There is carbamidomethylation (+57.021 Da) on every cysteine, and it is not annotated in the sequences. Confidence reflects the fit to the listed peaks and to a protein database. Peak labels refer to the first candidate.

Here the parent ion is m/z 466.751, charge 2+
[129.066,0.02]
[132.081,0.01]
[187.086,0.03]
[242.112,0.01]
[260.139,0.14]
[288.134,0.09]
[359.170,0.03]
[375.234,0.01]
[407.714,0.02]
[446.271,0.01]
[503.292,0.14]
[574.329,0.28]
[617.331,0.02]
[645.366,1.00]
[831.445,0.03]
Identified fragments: y3 at 375.234, y4 at 446.271, y5 at 503.292, y6 at 574.329, y7 at 645.366, y8 at 831.445, b2 at 288.134, b3 at 359.170, y8-NH3²⁺ at 407.714, a2 at 260.139, int AG at 129.066
Possible sequences:
1. TWAAGALSR (99%)
Modifications: none; Matched intensity: 96%; Bonds covered: 6 of 8; Residues whose order the peaks leave open: L7-R9

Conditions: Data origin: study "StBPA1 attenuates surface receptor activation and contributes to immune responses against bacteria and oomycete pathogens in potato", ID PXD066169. Sample: Solanum tuberosum. Sample details: material: recombinant protein (GST-StBPA) in vitro kinase reaction; treatment: MBP-StBAK1 kinase domain. For digestion, trypsin was used. Instrument of acquisition: Q Exactive.